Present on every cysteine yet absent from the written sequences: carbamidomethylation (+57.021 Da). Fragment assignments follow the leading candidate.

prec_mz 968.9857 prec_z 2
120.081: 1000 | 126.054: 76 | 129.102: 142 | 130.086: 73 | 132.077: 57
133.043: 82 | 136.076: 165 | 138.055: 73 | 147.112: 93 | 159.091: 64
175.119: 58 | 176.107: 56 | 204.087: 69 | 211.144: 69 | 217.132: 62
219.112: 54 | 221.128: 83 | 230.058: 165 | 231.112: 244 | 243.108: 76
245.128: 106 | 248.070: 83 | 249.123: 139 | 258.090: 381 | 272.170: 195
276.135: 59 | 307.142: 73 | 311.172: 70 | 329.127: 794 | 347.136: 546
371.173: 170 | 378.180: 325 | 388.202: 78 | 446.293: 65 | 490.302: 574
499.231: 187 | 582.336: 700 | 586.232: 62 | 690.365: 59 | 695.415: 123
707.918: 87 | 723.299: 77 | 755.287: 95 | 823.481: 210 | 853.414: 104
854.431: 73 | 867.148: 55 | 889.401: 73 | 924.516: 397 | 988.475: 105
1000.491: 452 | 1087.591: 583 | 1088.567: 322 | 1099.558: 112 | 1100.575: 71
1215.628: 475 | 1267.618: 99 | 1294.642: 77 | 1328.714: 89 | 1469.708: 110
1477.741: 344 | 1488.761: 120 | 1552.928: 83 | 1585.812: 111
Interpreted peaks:
- 175.119: y1
- 272.170: y2
- 582.336: y5
- 695.415: y6
- 823.481: y7
- 924.516: y8
- 1087.591: y9
- 1215.628: y10
- 1328.714: y11
- 1488.761: y12
- 1585.812: y13
- 311.172: int. PVN
- 371.173: int. PCL
- 499.231: int. PCLQ
- 120.081: F immonium
- 133.043: C(cam) immonium
- 136.076: Y immonium
Suggested sequence: FGFPCLQYTQLPVNPR (prob. 90%)
Modified residues: only the fixed ones
Monoisotopic mass: 1935.9665 Da
Intensity explained: 40%
Bonds covered: 11 of 15
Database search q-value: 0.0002
Protein's organism: Apis mellifera
Precursor neutral mass: 1935.957 Da

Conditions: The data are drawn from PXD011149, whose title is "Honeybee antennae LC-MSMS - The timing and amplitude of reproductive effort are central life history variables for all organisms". The sample analysed here came from Apis mellifera. The peptides come from proteins digested with trypsin. Data were collected on Q Exactive.